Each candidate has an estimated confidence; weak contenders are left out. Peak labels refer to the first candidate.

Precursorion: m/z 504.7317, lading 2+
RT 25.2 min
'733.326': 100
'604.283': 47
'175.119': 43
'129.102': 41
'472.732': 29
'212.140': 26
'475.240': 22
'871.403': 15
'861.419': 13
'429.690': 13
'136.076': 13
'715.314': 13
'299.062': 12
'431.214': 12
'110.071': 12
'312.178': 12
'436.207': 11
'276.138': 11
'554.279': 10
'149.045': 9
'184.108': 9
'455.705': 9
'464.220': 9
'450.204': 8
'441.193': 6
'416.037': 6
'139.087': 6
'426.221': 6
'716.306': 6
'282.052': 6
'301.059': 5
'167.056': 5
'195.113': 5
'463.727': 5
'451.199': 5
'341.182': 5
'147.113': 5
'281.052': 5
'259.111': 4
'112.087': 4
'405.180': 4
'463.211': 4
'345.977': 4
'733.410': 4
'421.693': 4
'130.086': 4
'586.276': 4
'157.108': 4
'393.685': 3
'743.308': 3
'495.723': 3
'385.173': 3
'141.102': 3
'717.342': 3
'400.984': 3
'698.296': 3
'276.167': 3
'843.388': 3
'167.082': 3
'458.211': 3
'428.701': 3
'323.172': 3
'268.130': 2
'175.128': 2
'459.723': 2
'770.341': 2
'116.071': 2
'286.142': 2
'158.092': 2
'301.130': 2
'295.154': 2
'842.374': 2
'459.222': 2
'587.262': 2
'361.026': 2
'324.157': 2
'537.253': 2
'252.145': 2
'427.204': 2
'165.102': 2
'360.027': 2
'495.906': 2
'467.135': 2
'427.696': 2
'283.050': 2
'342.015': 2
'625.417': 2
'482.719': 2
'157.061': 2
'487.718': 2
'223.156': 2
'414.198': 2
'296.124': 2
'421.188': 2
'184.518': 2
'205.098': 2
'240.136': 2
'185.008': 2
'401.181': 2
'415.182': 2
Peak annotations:
m/z 733.326: y5
m/z 604.283: y4
m/z 175.119: y1
m/z 472.732: prec-CH4SO 2+
m/z 212.140: b2-CH4SO
m/z 475.240: y3
m/z 861.419: y6
m/z 136.076: immonium Y
m/z 715.314: y5-H2O
m/z 431.214: y6 2+
m/z 110.071: immonium H
m/z 312.178: y2
m/z 276.138: b2
m/z 716.306: y5-NH3
m/z 341.182: b3-CH4SO
m/z 259.111: b2-NH3
m/z 112.087: immonium R-NH3
m/z 405.180: b3
m/z 586.276: y4-H2O
m/z 157.108: y1-H2O
m/z 495.723: prec-H2O 2+
m/z 458.211: y3-NH3
m/z 158.092: y1-NH3
m/z 301.130: YH internal
m/z 295.154: y2-NH3
m/z 587.262: y4-NH3
Proposed peptide: M[Oxidation]KEEYHR (firm)
Modified residues: oxidation on M1
Matched intensity: 54%
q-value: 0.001
Order not shown by the fragments: none

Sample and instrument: Protease for the digest: trypsin. Acquired on Orbitrap Exploris 480 with HCD.